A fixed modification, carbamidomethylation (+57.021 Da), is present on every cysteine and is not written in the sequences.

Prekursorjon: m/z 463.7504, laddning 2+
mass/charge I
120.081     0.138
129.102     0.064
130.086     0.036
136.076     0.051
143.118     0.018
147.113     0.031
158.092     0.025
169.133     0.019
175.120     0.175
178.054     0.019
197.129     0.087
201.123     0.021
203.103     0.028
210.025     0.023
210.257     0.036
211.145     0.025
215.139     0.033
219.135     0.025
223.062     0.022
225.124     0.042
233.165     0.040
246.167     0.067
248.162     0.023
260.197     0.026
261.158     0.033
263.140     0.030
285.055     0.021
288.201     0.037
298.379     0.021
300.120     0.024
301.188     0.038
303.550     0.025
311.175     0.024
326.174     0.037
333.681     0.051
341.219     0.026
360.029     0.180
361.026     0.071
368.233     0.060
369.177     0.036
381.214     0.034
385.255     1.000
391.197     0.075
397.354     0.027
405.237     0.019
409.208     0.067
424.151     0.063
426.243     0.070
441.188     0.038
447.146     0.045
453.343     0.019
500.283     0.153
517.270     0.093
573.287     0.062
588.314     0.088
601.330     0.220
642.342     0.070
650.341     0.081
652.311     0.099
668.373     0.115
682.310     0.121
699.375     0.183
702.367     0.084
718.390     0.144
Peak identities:
mz,ion
385.255,y(3)
601.330,y(5)
175.120,y(1)
500.283,y(4)
197.129,a(2)
702.367,y(6)
409.208,b(4)-H2O
368.233,y(3)-NH3
225.124,b(2)
326.174,b(3)
288.201,y(2)
215.139,int. LT
203.103,int. TT
158.092,y(1)-NH3
211.145,int. PL
Peptide: (-17.03)-QLTTDPLR
Match probability: 99%
Modifications: cyclisation to pyroglutamate on the N-terminus
Theoretical neutral mass: 925.4869 Da
Mass error: -0.7 ppm
Bond coverage: 6 of 7
From protein: S1 motif domain-containing protein (CHLRE_03g148950v5, A8J2S3)
Protein positions: 248-255

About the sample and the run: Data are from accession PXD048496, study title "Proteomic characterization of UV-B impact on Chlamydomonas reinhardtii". Species of origin: Chlamydomonas reinhardtii. Experimental condition: material: cells, membrane-enriched pellet; treatment: UV-B; time: 16 h; medium: High Salt Medium. Protein cleavage by trypsin. Measured on Q Exactive HF.